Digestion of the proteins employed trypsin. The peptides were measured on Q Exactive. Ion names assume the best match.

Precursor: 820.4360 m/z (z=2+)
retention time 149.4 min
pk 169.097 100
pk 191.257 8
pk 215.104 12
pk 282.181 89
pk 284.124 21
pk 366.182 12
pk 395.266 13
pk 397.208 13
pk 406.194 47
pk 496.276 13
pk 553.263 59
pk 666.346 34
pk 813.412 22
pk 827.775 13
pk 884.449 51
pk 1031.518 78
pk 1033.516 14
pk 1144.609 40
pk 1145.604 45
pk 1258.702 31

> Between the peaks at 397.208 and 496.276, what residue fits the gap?
The step is 99.068; valine (V) has residue mass 99.068 and matches it.

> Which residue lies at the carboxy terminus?
Lysine [K].

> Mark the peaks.
ion	m/z
y4	406.194
y5 +F	553.263
y6 +L	666.346
y7 +F	813.412
y8 +A	884.449
y9 +F	1031.518
y10 +L	1144.609
b4	397.208
b5 +V	496.276
int PA	169.097
int DPA	284.124
int FAF	366.182
y10 isotope	1145.604

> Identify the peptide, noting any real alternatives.
IDPAVLFAFLFGSDK
Match probability: 0.90

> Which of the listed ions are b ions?
b4 and b5.

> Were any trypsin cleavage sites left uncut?
Zero.

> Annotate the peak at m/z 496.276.
m/z 496.276 corresponds to b5, i.e. the first 5 residues (IDPAV), charge 1+.